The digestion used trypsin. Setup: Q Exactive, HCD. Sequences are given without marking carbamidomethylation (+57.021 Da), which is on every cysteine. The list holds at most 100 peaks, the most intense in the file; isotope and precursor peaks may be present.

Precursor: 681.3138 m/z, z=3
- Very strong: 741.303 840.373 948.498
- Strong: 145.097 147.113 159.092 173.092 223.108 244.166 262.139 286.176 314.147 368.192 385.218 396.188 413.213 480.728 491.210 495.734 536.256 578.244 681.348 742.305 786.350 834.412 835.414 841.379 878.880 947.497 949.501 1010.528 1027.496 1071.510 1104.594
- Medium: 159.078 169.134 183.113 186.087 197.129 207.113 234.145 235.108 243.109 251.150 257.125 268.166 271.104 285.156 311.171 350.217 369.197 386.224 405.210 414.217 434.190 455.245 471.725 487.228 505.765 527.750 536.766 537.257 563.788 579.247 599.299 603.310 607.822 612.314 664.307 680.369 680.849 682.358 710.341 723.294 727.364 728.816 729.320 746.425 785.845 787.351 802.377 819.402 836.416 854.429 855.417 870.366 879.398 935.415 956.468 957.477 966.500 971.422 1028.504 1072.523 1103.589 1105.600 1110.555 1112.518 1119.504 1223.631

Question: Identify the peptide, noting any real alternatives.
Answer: TALWNKENNMVYSGGDDK
How sure: high

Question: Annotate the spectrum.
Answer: 145.097 is a2; 147.113 is y1; 159.092 is immonium W; 173.092 is b2; 262.139 is y2; 268.166 is b3-H2O; 286.176 is b3; 413.213 is b7-H2O^2+; 434.190 is y4; 491.210 is y5; 527.750 is b9-NH3^2+; 536.256 is b9^2+; 578.244 is y6; 579.247 is y6 isotope; 723.294 is y7-H2O; 728.816 is y13^2+; 729.320 is y13^2+ isotope; 741.303 is y7; 742.305 is y7 isotope; 785.845 is y14^2+; 840.373 is y8; 841.379 is y8 isotope; 870.366 is y15-NH3^2+; 878.880 is y15^2+; 935.415 is y16^2+; 957.477 is b8; 971.422 is y9; 1071.510 is b9; 1072.523 is b9 isotope

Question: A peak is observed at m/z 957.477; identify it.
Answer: m/z 957.477: b8, the first 8 residues (TALWNKEN), charge 1+.

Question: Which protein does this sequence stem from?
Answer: Serine-threonine kinase receptor-associated protein (NEMVEDRAFT_v1g13494, A7SV44), residues 54 to 71; the same sequence is also encoded elsewhere (other genes: 1).

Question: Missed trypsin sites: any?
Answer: The sequence shows 1: after K6.

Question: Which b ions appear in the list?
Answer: b2, b3, b8 and b9.